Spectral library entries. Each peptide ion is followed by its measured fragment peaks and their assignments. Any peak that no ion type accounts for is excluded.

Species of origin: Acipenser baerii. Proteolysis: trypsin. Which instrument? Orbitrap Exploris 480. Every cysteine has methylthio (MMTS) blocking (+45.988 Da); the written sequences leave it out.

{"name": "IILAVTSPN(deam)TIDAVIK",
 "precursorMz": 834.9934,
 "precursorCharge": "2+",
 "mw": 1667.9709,
 "productMz": [157.133, 185.130, 199.180, 227.175, 260.197, 340.259, 397.284, 411.291, 430.302, 510.361, 542.247, 545.331, 613.285, 658.419, 759.463, 874.486, 971.545, 1058.577, 1141.622, 1159.624, 1258.695, 1329.733],
 "rel_int": [51, 223, 674, 876, 72, 543, 234, 370, 173, 60, 82, 141, 87, 59, 131, 55, 881, 480, 45, 999, 463, 340],
 "assignment": ["int(LA-28)", "int(LA)", "a2", "b2", "y2", "b3", "int(ILAV)", "b4", "y4", "b5", "int(PN(deam)TID)", "y5", "int(PN(deam)TIDA)", "y6", "y7", "y8", "y9", "y10", "y11-18", "y11", "y12", "y13"]}
Confidence: 99%